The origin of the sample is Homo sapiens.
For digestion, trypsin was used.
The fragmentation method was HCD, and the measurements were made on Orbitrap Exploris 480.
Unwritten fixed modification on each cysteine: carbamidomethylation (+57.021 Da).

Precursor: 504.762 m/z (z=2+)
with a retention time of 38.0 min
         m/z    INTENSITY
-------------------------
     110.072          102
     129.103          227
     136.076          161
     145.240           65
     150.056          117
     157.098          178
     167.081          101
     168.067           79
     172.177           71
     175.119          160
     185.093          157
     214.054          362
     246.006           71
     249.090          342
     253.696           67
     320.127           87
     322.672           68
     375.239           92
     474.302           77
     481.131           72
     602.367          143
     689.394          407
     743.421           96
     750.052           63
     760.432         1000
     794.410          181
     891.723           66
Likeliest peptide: TM[Oxidation]ASQVSIR
Conf.: 99%
Formula: C40H73N13O15S | Calculated monoisotopic mass: 1007.5070 Da | Share of listed intensity explained: 53% | Source protein: Large ribosomal subunit protein mL45 (MRPL45, Q9BRJ2) | Measured neutral mass: 1007.509 Da | Stretches of unproven order: T1-M2, S7-I8
Fragment assignments: 175.119 y1 | 375.239 y3 | 474.302 y4 | 602.367 y5 | 689.394 y6 | 760.432 y7 | 249.090 b2 | 320.127 b3 | 185.093 b2-CH4SO